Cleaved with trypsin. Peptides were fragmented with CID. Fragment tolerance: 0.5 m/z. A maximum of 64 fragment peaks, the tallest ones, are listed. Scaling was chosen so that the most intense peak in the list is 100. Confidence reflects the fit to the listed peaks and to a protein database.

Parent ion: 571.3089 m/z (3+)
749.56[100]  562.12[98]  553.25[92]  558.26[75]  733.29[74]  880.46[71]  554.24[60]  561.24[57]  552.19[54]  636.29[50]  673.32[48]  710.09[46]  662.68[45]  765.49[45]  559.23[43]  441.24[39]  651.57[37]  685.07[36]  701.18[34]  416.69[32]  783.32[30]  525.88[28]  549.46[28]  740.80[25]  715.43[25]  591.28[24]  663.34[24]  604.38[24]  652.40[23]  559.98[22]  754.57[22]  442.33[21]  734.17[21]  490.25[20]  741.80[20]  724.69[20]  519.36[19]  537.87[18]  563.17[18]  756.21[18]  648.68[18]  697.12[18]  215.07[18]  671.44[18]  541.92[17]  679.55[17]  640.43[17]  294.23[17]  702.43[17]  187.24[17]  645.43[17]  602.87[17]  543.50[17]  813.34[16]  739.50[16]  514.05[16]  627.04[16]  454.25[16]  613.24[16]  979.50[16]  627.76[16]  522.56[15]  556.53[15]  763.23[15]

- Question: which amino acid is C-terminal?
  K (lysine).

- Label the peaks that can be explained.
  y2 +FK (294.23), y3 +F (441.24), y5 +PI (651.57), y6 +N (765.49), y7 +D (880.46), y8 +V (979.50), y8(2+) (490.25), y9(2+) +A (525.88), y10(2+) +A (561.24), y12(2+) +GY (671.44), y14(2+) +GV (749.56), b2 +TL (215.07), b6 (591.28), b8 +AA (733.29), b9(2+) +V (416.69), b13(2+) (636.29), b14(2+) +F (710.09), b15(2+) +F (783.32), b8-H2O (715.43), a2 (187.24), b8 isotope (734.17)

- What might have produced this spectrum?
  TLGVGYAAVDNPIFFK, very high